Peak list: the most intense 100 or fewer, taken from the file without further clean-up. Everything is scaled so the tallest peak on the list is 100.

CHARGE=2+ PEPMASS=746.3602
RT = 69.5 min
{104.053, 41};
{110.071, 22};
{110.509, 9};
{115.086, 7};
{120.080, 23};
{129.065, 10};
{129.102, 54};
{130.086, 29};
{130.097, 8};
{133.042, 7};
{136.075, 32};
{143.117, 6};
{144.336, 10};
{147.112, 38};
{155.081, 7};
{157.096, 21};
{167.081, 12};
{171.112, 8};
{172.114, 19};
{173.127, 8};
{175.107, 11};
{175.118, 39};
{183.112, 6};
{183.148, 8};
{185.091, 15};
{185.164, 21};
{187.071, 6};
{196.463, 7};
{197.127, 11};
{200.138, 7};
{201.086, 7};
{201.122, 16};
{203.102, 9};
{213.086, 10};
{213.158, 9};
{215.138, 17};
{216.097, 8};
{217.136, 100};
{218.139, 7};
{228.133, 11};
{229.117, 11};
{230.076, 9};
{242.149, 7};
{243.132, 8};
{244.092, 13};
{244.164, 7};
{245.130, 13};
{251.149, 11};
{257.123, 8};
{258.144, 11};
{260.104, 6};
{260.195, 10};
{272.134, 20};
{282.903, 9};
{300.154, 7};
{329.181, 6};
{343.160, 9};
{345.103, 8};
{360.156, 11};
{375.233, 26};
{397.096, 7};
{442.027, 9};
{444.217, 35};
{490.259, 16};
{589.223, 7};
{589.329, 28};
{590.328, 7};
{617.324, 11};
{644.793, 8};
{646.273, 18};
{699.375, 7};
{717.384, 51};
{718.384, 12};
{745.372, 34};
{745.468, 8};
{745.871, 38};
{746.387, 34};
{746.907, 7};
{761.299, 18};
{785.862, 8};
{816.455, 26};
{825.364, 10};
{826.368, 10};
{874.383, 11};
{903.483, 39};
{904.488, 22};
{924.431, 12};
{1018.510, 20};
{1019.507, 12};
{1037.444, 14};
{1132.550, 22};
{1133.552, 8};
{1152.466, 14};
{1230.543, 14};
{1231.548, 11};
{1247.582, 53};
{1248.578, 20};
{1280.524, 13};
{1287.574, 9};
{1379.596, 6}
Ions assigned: y1 = 175.118; y3 = 375.233; y4 = 490.259; y5 = 589.329; y6 = 717.384; y7 = 816.455; y8 = 903.483; y9 = 1018.510; y10 = 1132.550; y11 = 1247.582; b2 = 245.130; b3 = 360.156; b5 = 589.223; y6-H2O = 699.375; y11-NH3 = 1230.543; a2 = 217.136; LDN internal = 343.160; DND internal = 345.103; imm(M) = 104.053; a2 isotope = 218.139; y5 isotope = 590.328; y6 isotope = 718.384; y8 isotope = 904.488; y9 isotope = 1019.507; y10 isotope = 1133.552; y11-NH3 isotope = 1231.548; y11 isotope = 1248.578
Top candidate: MLDNDSVQVDSIR (prob. 99%)
PTMs: none | Theoretical neutral mass: 1490.7035 Da | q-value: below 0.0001 | Species: Sparus aurata

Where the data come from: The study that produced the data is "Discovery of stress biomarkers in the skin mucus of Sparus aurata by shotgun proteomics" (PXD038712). Source organism: Sparus aurata. Recorded for this sample: material: skin mucus; treatment: hypoxia. Cleavage enzyme: trypsin. The mass spectrometer used for acquisition was Q Exactive.